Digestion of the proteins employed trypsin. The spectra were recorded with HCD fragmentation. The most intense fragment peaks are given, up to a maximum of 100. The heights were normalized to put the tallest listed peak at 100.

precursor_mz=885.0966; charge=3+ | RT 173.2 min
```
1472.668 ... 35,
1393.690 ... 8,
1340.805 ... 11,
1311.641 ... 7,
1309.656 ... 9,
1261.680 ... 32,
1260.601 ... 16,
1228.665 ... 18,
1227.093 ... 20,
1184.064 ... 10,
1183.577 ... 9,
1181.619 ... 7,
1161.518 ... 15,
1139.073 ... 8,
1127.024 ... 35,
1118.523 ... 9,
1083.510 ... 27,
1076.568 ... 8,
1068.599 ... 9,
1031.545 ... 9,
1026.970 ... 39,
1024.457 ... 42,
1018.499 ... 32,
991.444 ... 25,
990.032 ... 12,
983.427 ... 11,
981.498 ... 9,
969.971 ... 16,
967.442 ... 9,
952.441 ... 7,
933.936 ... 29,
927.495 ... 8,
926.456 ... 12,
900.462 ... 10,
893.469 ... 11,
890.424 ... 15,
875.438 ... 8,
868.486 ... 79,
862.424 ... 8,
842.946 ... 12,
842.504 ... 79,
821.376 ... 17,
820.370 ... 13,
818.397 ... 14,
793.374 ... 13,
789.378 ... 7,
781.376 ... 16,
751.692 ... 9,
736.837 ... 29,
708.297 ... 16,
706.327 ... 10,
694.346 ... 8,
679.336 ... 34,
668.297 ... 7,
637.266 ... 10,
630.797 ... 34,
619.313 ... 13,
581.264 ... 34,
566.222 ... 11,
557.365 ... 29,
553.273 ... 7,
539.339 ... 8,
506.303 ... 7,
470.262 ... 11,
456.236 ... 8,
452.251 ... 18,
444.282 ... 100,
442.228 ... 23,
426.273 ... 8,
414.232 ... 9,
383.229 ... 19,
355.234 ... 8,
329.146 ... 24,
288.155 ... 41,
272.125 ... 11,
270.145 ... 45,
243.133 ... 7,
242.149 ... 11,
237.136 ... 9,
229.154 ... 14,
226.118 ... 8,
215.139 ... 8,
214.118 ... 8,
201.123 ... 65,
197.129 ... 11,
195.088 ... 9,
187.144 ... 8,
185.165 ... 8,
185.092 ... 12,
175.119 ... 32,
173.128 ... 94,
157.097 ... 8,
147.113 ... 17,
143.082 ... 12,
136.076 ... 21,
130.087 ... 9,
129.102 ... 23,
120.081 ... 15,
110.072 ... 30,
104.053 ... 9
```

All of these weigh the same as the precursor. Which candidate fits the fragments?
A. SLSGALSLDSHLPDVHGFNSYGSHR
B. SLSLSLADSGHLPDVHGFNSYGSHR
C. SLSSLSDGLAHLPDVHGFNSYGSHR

SLSLSLADSGHLPDVHGFNSYGSHR, option B.

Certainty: almost certain
Fragment annotation: 175.119 is y1; 456.236 is y4; 706.327 is y6; 820.370 is y7; 967.442 is y8; 1024.457 is y9; 1161.518 is y10; 581.264 is y10^2; 1260.601 is y11; 630.797 is y11^2; 1472.668 is y13; 736.837 is y13^2; 793.374 is y14^2; 890.424 is y16^2; 933.936 is y17^2; 991.444 is y18^2; 1026.970 is y19^2; 1083.510 is y20^2; 1127.024 is y21^2; 1183.577 is y22^2; 789.378 is y22^3; 1227.093 is y23^2; 818.397 is y23^3; 201.123 is b2; 288.155 is b3; 1181.619 is b12; 1393.690 is b14; 1118.523 is y21-NH3^2; 270.145 is b3-H2O; 383.229 is b4-H2O; 470.262 is b5-H2O; 173.128 is a2; 195.088 is int GH; 237.136 is int VH; 110.072 is Imm-H; 120.081 is Imm-F; 136.076 is Imm-Y